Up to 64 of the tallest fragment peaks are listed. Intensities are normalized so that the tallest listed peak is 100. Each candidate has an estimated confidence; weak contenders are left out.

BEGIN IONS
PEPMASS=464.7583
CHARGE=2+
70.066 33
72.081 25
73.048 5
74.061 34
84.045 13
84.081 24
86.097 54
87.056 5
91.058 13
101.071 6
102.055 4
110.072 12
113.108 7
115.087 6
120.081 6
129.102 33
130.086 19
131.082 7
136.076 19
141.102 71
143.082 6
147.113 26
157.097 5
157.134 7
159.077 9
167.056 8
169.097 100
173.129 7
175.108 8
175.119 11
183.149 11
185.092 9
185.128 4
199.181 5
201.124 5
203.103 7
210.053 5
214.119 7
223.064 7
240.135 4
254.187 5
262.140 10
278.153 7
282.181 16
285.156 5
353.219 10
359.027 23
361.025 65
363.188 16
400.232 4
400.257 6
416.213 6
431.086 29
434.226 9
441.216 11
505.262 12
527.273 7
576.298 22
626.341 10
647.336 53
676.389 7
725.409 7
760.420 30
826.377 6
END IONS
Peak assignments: {"y1": 147.113, "y2": 262.140, "y3": 363.188, "y4": 434.226, "y5": 505.262, "y6": 576.298, "y7": 647.336, "y8": 760.420, "b2": 169.097, "b3": 282.181, "b4": 353.219, "y1-18": 129.102, "y1-17": 130.086, "y4-18": 416.213, "a1": 70.066, "a2": 141.102, "a3": 254.187, "AA-28 internal": 115.087, "AA internal": 143.082, "AI-28 internal": 157.134, "AI internal": 185.128, "AAA internal": 214.119, "AAAA internal": 285.156, "imm(T)": 74.061, "imm(K-17)": 84.081, "imm(L/I)": 86.097}
Top hit: [Delta:H(2)C(2)]-AAIAAAATDK
How sure: fairly high, 85%
Next best: nothing close
PTMs: an acetaldehyde adduct on the N-terminus; Calculated monoisotopic mass: 927.5025 Da; Mass error: -0.5 ppm; Cleavages seen: 8 of 9; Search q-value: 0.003; Protein's organism: Nitrososphaera viennensis; Measured neutral mass: 927.502 Da

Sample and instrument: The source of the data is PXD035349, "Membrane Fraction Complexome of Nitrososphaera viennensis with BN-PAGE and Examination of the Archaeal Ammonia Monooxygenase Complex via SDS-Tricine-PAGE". Sampled organism(s): Nitrososphaera viennensis EN76. Recorded for this sample: strain: EN76; material: membrane fraction; medium: freshwater medium with ammonium chloride and pyruvate; setting: continuous bioreactor culture; extract: n-dodecyl-beta-D-maltoside solubilised membrane proteins, gel bands. Digestion of the proteins employed trypsin. Instrument of acquisition: Q Exactive HF. These are deconvoluted peaks, so an ion of higher charge, the precursor included, can appear at its 1+ m/z.